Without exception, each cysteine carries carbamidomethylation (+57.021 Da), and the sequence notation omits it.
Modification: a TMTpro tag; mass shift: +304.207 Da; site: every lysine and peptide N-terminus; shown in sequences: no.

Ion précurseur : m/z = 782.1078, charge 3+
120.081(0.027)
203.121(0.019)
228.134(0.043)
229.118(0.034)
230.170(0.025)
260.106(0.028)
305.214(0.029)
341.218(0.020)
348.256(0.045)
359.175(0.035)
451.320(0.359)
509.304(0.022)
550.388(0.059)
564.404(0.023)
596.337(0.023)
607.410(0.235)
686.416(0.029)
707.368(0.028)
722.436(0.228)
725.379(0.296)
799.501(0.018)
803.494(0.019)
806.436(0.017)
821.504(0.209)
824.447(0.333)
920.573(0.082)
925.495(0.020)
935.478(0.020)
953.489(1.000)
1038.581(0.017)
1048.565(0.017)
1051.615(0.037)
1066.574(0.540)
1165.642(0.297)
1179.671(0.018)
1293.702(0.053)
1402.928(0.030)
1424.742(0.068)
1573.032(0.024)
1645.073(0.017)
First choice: GFSEVELVQMVVDGVK 0.99
Formula: C93[13C]14H176N20[15N]4O31S | Calculated mass: 2343.3005 Da | Precursor mass error: +0.5 ppm | Intensity explained: 95% | Backbone bonds with an ion: 14 of 15 | Source protein: Creatine kinase B-type (Ckb, P07335) | Residues: 343-358 | Organism: Rattus norvegicus
Explained peaks: y1 451.320; y2 550.388; y3 607.410; y4 722.436; y5 821.504; y6 920.573; y7 1051.615; y8 1179.671; b2 509.304; b3 596.337; b4 725.379; b5 824.447; b6 953.489; b7 1066.574; b8 1165.642; b9 1293.702; b10 1424.742; y5-H2O 803.494; b4-H2O 707.368; b5-H2O 806.436; b6-H2O 935.478; b7-H2O 1048.565; a6 925.495; a7 1038.581; internal VQ 228.134; internal EV 229.118; internal QM 260.106; internal LVQ 341.218; internal VQM 359.175; imm F 120.081; intact tag 305.214

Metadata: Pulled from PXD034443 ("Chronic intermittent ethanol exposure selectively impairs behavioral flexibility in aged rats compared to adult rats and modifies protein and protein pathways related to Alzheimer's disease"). The sample derives from Rattus norvegicus. Recorded for this sample: material: hippocampus; time: aged (70 weeks old at start); tmt mix: ethanol gavage and water gavage rats; fraction: 17. Digestion was done with trypsin. Acquisition instrument: Q Exactive HF.